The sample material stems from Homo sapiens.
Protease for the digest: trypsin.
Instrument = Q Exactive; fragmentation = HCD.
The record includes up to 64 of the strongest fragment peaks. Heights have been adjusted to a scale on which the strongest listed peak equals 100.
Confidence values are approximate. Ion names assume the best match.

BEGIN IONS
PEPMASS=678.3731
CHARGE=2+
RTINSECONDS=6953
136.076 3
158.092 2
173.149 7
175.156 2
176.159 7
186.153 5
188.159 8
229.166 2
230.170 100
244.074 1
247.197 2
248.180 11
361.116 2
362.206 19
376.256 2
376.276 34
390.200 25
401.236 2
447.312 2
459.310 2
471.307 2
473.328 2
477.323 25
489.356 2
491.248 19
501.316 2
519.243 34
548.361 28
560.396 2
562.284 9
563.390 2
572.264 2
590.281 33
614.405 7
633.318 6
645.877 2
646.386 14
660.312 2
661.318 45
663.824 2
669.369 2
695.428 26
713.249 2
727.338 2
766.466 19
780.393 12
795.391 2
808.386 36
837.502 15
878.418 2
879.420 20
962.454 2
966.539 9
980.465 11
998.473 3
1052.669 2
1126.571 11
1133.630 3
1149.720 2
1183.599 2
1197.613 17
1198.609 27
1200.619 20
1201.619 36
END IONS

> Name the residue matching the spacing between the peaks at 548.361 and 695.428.
A difference of 147.067 is observed; it matches phenylalanine (F), residue mass 147.068.

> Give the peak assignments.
{"y(1)": 376.28, "y(2)": 477.32, "y(3)": 548.36, "y(4)": 695.43, "y(5)": 766.47, "y(6)": 837.50, "y(7)": 966.54, "b(1)": 390.20, "b(2)": 519.24, "b(3)": 590.28, "b(4)": 661.32, "b(5)": 808.39, "b(6)": 879.42, "b(7)": 980.47, "y(2)-H2O": 459.31, "b(3)-H2O": 572.26, "b(7)-H2O": 962.45, "a(1)": 362.21, "a(2)": 491.25, "a(3)": 562.28, "a(4)": 633.32, "a(5)": 780.39, "precursor-H2O 2+": 669.37, "cleaved tag": 230.17}

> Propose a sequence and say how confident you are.
(+229.16)-C(+57.02)EAAFATK(+229.16)
Probability correct: 99%

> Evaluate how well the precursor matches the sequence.
Calculated m/z 678.3733 implies an error of -0.3 ppm.

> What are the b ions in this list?
b1, b2, b3, b4, b5, b6 and b7.